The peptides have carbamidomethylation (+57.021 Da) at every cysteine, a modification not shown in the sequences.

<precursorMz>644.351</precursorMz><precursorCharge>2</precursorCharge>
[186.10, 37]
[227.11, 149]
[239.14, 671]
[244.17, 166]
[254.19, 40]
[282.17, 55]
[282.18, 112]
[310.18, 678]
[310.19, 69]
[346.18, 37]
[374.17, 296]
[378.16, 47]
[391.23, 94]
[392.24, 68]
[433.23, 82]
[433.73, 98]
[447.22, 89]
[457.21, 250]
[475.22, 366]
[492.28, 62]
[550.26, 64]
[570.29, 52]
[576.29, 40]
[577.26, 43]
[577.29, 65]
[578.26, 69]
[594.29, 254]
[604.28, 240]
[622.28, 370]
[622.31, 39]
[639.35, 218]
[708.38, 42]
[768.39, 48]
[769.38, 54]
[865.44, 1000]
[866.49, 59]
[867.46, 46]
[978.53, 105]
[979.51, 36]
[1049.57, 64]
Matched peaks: y3 = 391.23, y4 = 492.28, y5 = 639.35, y6 = 768.39, y7 = 865.44, y7^2 = 433.23, y8 = 978.53, y9 = 1049.57, b2 = 239.14, b3 = 310.18, a3 = 282.18, int TFP = 346.18, int PEF = 374.17, int PEFT = 475.22, int PEFTF = 622.28
Peptide: [Formyl]-IPALPEFTFPK, probability 85%; alternatively something unlisted, probability 15%
Explained intensity: 66%; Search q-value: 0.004; Observed mass: 1286.687 Da; Order not shown by the fragments: I1-P2, F9-K11

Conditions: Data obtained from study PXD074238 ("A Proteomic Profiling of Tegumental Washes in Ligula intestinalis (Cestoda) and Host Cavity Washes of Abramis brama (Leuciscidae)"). Experimental condition: extract: PBS wash with protease inhibitors. The digest was prepared with trypsin. The mass spectrometer was timsTOF Pro.